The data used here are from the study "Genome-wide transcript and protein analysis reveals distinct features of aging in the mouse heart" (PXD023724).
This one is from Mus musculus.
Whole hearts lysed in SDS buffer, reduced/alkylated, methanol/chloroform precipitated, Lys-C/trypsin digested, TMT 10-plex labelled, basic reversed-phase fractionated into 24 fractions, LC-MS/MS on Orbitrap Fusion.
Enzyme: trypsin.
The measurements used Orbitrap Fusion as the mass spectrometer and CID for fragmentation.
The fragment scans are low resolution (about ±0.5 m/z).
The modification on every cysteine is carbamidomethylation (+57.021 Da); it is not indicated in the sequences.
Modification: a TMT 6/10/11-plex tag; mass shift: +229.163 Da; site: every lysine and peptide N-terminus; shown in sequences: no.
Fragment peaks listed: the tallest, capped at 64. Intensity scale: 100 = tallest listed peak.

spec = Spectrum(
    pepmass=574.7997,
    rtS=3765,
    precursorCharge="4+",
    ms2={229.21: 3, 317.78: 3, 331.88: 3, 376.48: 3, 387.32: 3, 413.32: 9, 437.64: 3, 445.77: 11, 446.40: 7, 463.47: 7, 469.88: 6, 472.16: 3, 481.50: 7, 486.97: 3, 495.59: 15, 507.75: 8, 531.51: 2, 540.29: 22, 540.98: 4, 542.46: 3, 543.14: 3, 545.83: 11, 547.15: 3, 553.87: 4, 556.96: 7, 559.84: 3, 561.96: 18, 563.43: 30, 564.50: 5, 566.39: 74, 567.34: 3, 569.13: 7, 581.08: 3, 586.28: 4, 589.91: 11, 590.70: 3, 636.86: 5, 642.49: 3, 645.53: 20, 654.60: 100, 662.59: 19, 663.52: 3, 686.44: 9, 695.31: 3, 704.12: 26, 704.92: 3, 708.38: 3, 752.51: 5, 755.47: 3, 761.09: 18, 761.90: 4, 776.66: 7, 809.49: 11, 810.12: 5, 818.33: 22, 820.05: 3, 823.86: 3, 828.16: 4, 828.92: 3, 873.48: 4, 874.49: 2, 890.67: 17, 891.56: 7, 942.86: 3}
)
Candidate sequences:
- WFVNNVEVHTAQTQTHR	high, 99%
Mods: only the fixed ones
Molecular formula: C99[13C]4H155N30[15N]O29
Theoretical neutral mass: 2295.1712 Da
Mass error: -0.6 ppm
Matched intensity: 52%
Bond coverage: 8 of 16
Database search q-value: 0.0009
Neutral mass: 2295.170 Da
Order taken from the database: W1-F2, V8-Q12, T13-Q14, T15-R17
Annotation:
654.60: y11^2
563.43: b2
704.12: y12^2
818.33: y14^2
645.53: y11-H2O^2 or b3-NH3
662.59: b3
761.09: y13^2
890.67: b5
495.59: b6^2
589.91: y10^2
545.83: y14^3
413.32: y3
891.56: b5+i
776.66: b4
564.50: b2+i
828.16: b12^2
663.52: b3+i
642.49: y5